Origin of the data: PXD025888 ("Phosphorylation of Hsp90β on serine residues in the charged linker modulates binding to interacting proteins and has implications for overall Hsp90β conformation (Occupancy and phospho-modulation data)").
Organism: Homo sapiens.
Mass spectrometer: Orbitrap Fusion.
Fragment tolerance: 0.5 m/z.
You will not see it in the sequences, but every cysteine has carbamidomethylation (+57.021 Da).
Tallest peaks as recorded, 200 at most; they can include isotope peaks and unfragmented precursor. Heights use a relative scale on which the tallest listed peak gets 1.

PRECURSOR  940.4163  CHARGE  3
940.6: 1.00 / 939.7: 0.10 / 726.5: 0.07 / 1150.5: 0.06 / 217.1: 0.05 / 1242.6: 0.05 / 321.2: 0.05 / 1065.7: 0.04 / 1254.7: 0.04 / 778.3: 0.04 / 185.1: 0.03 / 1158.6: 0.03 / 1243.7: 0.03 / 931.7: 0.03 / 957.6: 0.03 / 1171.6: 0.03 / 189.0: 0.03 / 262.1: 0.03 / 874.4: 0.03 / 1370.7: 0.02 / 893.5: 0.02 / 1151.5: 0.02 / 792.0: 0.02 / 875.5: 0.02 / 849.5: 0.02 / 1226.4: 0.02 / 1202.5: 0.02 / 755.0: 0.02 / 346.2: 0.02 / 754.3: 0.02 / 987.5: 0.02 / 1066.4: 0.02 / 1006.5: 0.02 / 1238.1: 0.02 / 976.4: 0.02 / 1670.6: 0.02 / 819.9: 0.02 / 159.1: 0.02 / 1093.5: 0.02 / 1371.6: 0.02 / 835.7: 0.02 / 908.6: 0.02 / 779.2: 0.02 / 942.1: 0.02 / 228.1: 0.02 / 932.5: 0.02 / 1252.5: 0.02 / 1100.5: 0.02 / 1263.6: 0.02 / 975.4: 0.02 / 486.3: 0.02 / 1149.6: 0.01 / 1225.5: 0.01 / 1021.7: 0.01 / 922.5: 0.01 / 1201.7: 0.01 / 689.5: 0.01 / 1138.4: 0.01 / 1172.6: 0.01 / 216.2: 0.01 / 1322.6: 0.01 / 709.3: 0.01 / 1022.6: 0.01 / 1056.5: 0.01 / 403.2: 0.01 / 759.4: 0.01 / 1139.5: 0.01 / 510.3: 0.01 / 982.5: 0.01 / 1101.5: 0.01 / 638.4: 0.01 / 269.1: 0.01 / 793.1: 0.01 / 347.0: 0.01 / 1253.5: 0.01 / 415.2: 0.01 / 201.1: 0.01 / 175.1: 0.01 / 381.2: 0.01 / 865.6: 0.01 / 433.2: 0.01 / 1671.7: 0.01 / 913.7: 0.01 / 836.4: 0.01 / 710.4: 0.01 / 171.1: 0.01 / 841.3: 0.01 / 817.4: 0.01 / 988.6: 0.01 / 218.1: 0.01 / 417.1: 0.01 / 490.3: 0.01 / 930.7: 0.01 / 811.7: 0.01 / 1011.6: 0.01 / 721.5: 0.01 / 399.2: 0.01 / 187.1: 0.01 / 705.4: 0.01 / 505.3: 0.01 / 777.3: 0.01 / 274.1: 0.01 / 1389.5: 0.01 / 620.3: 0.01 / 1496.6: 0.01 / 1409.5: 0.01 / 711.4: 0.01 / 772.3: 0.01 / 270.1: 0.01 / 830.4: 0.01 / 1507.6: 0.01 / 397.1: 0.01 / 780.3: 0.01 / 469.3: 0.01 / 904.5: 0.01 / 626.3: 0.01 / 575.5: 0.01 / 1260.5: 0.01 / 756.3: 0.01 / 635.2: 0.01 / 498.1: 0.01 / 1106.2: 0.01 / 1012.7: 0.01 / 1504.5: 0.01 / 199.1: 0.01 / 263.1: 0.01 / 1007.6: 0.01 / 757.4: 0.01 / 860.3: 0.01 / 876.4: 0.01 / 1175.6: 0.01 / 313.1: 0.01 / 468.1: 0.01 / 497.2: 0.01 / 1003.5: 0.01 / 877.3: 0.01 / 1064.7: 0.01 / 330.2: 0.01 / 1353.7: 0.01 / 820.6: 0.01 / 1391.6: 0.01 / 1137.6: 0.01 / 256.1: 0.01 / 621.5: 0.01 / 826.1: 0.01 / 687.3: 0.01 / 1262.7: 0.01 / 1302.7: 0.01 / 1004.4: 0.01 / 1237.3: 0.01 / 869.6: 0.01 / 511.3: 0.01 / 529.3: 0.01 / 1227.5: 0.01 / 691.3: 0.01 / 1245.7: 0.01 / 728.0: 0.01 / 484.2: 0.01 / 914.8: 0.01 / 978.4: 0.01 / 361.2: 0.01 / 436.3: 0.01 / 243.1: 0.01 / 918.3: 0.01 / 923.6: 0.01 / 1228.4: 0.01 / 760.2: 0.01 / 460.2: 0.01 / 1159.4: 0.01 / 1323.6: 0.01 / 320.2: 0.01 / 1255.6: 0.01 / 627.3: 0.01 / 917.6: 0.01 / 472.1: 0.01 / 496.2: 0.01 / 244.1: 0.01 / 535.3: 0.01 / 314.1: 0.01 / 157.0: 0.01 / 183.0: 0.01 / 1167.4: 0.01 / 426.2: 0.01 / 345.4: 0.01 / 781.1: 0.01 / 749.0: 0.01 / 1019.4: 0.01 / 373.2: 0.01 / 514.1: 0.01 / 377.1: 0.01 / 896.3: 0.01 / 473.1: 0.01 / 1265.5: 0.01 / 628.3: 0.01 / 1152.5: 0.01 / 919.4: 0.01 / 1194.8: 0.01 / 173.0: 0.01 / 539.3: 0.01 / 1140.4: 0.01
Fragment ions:
y11 1150.5
b2 217.1
y2 321.2
y22^2+ 1065.7
y7 778.3
y1 185.1
y23^2+ 1158.6
y20^2+ 957.6
a2 189.0
y11 isotope 1151.5
y8 849.5
y24^2+ 1202.5
b3 346.2
immonium W 159.1
y10 1093.5
y7 isotope 779.2
b9-H2O 975.4
y13 1322.6
b4 417.1
b4-H2O 399.2
y14^2+ 705.4
b7 777.3
y15 1496.6
b2-H2O 199.1
y3 436.3
y4 535.3
y12 1265.5
Suggested sequence: SEEASWSESGVSSSSGDGPFAGGEVDK[Label:13C(6)15N(2)]R[Label:13C(6)15N(4)] [99%]
Chemical formula: C103[13C]12H173N27[15N]6O49 | Error: -0.5 ppm | Matched intensity: 16% | Protein match: GRIP and coiled-coil domain-containing protein 1 (GCC1, Q96CN9) | Order taken from the database: S1-E2, S9-S13, P19-F20, G22-E24